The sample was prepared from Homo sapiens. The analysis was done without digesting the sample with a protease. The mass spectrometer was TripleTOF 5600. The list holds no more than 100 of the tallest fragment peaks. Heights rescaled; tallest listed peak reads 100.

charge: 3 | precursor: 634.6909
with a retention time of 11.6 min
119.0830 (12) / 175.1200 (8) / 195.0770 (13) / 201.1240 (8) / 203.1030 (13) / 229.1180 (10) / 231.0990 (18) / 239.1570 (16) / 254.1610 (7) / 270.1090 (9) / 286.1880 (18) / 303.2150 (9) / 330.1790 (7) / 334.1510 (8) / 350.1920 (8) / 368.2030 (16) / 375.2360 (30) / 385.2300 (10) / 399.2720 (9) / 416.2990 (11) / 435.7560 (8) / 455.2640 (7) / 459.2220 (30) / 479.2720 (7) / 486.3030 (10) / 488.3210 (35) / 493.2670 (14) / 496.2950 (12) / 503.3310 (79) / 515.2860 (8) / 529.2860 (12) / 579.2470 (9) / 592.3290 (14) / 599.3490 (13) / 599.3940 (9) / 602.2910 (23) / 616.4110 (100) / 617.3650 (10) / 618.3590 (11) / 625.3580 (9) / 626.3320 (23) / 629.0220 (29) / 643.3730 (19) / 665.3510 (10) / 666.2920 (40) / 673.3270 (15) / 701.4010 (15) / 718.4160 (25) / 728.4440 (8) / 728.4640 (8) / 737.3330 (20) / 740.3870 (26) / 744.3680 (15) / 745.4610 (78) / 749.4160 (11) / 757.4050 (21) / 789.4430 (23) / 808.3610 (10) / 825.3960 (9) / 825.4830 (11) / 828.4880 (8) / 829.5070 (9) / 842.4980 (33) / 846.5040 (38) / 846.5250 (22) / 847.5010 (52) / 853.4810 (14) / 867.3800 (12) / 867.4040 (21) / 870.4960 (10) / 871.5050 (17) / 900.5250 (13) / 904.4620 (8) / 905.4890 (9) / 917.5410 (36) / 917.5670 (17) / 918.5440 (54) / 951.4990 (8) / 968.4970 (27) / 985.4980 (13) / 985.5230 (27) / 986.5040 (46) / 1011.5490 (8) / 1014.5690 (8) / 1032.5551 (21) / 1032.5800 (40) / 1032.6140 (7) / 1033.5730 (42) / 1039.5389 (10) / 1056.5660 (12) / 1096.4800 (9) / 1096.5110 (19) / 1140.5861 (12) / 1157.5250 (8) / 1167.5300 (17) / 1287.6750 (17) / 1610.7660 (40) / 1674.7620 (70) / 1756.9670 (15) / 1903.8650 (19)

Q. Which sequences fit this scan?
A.
1) NPRKFNLDATELSIRK	0.99

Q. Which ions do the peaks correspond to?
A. 616.4110 -> y5; 503.3310 -> y4; 745.4610 -> y6; 1032.5800 -> y9; 846.5040 -> y7; 917.5410 -> y8; 842.4980 -> a7; 629.0220 -> parent-NH3^3; 985.5230 -> b8; 968.4970 -> b8-NH3; 740.3870 -> b6-NH3; 626.3320 -> b5-NH3; 757.4050 -> b6; 643.3730 -> b5; 286.1880 -> y2-NH3; 231.0990 -> int TE; 368.2030 -> b3; 493.2670 -> b8^2; 853.4810 -> b7-NH3; 195.0770 -> b2-NH3; 203.1030 -> int TE-CO; 900.5250 -> y8-NH3; 496.2950 -> b4; 1140.5861 -> b10-NH3; 1056.5660 -> b9; 416.2990 -> y3; 486.3030 -> y4-NH3; 870.4960 -> b7; 229.1180 -> int LD; 1039.5389 -> b9-NH3; 599.3940 -> y5-NH3; 399.2720 -> y3-NH3; 303.2150 -> y2; 625.3580 -> b5-H2O; 350.1920 -> b3-H2O; 1014.5690 -> y9-H2O; 728.4440 -> y6-NH3; 435.7560 -> b7^2; 828.4880 -> y7-H2O; 201.1240 -> int LS; 254.1610 -> int PR; 479.2720 -> b4-NH3